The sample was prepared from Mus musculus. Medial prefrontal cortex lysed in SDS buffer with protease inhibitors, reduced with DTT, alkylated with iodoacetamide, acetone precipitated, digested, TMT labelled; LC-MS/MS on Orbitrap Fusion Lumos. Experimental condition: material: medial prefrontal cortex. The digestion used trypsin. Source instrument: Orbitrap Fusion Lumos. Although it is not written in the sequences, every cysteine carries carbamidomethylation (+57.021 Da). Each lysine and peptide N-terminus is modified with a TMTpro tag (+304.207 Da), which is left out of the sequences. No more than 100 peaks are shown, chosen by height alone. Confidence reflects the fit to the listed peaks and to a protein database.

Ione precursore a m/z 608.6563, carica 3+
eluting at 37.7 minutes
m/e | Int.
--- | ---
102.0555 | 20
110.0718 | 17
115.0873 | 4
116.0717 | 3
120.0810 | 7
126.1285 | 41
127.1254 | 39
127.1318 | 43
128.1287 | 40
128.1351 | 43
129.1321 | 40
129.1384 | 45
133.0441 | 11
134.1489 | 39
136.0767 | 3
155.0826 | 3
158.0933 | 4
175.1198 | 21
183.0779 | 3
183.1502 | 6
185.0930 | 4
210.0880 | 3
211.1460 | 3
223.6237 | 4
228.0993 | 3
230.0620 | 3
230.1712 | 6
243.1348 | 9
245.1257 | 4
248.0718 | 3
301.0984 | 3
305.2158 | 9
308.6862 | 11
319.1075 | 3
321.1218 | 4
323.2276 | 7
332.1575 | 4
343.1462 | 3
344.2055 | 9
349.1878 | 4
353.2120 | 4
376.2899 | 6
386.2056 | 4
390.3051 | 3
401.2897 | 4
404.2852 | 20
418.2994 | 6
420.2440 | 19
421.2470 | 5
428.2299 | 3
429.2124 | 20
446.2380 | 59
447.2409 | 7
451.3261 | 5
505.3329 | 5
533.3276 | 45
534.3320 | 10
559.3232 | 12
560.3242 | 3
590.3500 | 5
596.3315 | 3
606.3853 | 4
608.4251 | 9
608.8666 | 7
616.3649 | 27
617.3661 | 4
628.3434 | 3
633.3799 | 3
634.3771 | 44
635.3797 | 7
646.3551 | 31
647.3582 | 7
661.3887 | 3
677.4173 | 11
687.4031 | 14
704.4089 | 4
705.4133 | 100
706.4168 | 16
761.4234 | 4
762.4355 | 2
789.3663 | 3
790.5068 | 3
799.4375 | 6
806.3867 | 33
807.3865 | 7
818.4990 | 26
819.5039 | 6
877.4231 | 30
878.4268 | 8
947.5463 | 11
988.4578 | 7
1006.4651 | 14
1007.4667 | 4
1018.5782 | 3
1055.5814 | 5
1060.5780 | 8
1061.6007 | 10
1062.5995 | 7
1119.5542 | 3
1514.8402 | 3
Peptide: VETALEACSLPSSR (99%)
Modified residues: only the fixed ones
Chemical formula: C70[13C]7H131N19[15N]2O27S
Intensity explained: 83%
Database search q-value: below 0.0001
Source protein: 1-phosphatidylinositol 4,5-bisphosphate phosphodiesterase beta-1 (Plcb1, Q9Z1B3)
Protein's organism: Mus musculus
Observed mass: 1822.947 Da
Assignments: [(102.0555, "Imm-E"), (126.1285, "reporter ion"), (127.1254, "reporter ion"), (127.1318, "reporter ion"), (128.1287, "reporter ion"), (128.1351, "reporter ion"), (129.1321, "reporter ion"), (129.1384, "reporter ion"), (133.0441, "Imm-C(cam)"), (134.1489, "reporter ion"), (158.0933, "y1-NH3"), (175.1198, "y1"), (183.1502, "int LP-CO"), (185.0930, "int PS"), (211.1460, "int LP"), (223.6237, "y4++"), (230.0620, "int CS-H2O"), (243.1348, "int LE"), (245.1257, "y2-NH3"), (248.0718, "int CS"), (301.0984, "int ACS-H2O"), (305.2158, "intact tag"), (319.1075, "int ACS"), (332.1575, "y3-NH3"), (349.1878, "y3"), (376.2899, "a1"), (404.2852, "b1"), (428.2299, "y4-H2O"), (429.2124, "y4-NH3"), (446.2380, "y4"), (447.2409, "y4 isotope"), (505.3329, "a2"), (533.3276, "b2"), (534.3320, "b2 isotope"), (559.3232, "y5"), (560.3242, "y5 isotope"), (606.3853, "a3"), (616.3649, "b3-H2O"), (617.3661, "b3-H2O isotope"), (628.3434, "y6-H2O"), (634.3771, "b3"), (635.3797, "b3 isotope"), (646.3551, "y6"), (647.3582, "y6 isotope"), (677.4173, "a4"), (687.4031, "b4-H2O"), (705.4133, "b4"), (706.4168, "b4 isotope"), (789.3663, "y7-NH3"), (790.5068, "a5"), (806.3867, "y7"), (807.3865, "y7 isotope"), (818.4990, "b5"), (819.5039, "b5 isotope"), (877.4231, "y8"), (878.4268, "y8 isotope"), (947.5463, "b6"), (988.4578, "y9-H2O"), (1006.4651, "y9"), (1007.4667, "y9 isotope"), (1018.5782, "b7"), (1119.5542, "y10")]